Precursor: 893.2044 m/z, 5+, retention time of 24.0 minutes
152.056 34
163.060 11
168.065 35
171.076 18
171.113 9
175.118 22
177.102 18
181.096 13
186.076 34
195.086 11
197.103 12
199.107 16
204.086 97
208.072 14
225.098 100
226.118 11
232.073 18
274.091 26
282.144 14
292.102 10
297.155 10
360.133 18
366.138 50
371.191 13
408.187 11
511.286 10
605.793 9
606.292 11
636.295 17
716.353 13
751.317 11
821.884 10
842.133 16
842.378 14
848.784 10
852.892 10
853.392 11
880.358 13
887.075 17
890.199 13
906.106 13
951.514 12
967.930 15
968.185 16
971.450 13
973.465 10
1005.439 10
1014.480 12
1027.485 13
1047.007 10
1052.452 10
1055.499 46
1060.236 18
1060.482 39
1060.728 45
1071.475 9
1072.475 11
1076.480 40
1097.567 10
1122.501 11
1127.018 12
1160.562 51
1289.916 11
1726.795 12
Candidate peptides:
  SHPTTAPTETNIPQRPTPEGHWETQEEDKDTAEDSSTADR - 0.60
Fragment ions: 175.118 is y1; 181.096 is y3++; 197.103 is a2; 225.098 is b2; 636.295 is y6; 751.317 is y7; 880.358 is y8; 1052.452 is y10; 1071.475 is y28+++; 1289.916 is y34+++

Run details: Cleaved with trypsin. How were the ions fragmented? By HCD.